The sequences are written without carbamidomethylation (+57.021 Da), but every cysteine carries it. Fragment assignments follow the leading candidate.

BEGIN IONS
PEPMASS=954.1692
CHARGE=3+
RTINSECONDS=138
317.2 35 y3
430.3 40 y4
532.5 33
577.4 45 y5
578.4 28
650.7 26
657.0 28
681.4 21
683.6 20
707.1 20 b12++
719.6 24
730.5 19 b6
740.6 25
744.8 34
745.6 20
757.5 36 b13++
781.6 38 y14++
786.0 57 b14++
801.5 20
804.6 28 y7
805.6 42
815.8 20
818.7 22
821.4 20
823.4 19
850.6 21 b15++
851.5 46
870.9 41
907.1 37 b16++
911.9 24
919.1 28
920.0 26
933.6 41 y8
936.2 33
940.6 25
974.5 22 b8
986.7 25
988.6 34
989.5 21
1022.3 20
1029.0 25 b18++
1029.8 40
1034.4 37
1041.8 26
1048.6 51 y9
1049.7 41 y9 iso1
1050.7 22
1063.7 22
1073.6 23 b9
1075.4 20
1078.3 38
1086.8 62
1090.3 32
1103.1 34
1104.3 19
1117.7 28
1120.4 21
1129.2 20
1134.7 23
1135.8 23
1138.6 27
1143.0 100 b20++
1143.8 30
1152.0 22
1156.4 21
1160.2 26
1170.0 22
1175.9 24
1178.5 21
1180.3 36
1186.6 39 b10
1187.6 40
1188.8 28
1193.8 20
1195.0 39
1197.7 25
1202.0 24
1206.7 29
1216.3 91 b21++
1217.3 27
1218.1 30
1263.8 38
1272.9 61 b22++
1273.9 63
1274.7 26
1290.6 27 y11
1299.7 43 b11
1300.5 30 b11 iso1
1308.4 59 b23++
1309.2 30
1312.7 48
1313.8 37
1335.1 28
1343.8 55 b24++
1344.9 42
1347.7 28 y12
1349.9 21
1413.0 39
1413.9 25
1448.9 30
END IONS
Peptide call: [Acetyl]-LKDM[Oxidation]ALEDVLIITGELDENLFLAAR
Chance of being right: 0.50
Close rivals: anything else - 0.50
Measured neutral mass: 2859.486 Da

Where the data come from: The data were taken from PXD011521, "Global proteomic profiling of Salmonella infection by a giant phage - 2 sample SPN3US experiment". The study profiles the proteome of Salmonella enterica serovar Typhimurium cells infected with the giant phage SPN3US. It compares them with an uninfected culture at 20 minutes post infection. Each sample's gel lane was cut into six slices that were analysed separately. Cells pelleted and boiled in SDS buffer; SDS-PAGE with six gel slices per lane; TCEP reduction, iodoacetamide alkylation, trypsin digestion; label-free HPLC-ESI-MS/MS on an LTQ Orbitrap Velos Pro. Protein digestion was performed with trypsin. The measurements were made on LTQ Orbitrap Velos. Fragment masses are of low resolution, good to about 0.5 m/z.